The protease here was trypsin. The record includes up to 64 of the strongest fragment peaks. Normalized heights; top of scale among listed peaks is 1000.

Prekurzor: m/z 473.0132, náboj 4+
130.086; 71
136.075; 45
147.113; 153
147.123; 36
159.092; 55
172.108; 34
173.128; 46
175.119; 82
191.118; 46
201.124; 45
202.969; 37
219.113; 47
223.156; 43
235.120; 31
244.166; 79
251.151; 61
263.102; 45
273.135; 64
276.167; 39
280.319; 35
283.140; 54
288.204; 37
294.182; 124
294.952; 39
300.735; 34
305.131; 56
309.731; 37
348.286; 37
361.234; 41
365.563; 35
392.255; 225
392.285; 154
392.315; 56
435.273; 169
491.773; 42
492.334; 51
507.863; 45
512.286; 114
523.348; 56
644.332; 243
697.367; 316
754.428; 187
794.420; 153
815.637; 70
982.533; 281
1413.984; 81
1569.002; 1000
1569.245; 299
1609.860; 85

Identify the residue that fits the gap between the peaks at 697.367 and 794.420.
Gap of 97.053 observed, consistent with residue mass 97.053 for proline (P).

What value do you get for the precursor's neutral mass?
The value is 1888.024 Da, the product of (m/z − 1.00728) and 4.

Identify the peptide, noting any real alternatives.
KLHLFDIDIPGQFAFK
Posterior probability: 99%
Not ruled out: -

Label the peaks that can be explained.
{"130.086": "y_1-NH3", "147.113": "y_1", "283.140": "int(PGQ)", "294.182": "y_2", "361.234": "b_3-H2O", "491.773": "b_8 2+", "492.334": "b_4", "512.286": "y_4", "697.367": "y_6", "754.428": "b_6", "794.420": "y_7", "982.533": "b_8"}

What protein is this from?
omega-amidase (A0A5K4F420), residues 113 to 128.